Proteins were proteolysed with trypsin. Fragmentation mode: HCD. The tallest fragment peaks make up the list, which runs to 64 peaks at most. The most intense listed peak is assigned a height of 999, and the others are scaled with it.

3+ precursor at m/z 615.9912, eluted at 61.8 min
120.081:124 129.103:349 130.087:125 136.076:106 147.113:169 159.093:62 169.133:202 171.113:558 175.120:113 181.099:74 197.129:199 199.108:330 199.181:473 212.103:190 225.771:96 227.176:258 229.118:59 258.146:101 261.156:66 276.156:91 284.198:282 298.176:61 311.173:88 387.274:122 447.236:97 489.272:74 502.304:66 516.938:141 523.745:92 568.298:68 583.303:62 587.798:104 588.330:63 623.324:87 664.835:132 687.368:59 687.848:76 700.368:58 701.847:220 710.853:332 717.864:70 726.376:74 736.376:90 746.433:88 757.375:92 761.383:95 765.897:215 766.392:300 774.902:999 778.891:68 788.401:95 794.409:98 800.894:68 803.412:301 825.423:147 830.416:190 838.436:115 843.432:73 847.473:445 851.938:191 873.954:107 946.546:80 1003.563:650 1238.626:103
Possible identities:
- VPTPNVSVVDLVVNVEK with a calcium ion in place of two protons (+37.947 Da); the site is not settled [very likely, 90%]
Observed mass: 1844.952 Da
Ions assigned: 147.113 (y1) | 276.156 (y2) | 489.272 (y4) | 588.330 (y5) | 1238.626 (y11) | 726.376 (y13(2+)) | 774.902 (y14(2+)) | 516.938 (y14(3+)) | 825.423 (y15(2+)) | 873.954 (y16(2+)) | 197.129 (b2) | 298.176 (b3) | 129.103 (y1-18) | 130.087 (y1-17) | 258.146 (y2-18) | 717.864 (y13-17(2+)) | 765.897 (y14-18(2+)) | 766.392 (y14-17(2+)) | 169.133 (a2) | 311.173 (internal PNV)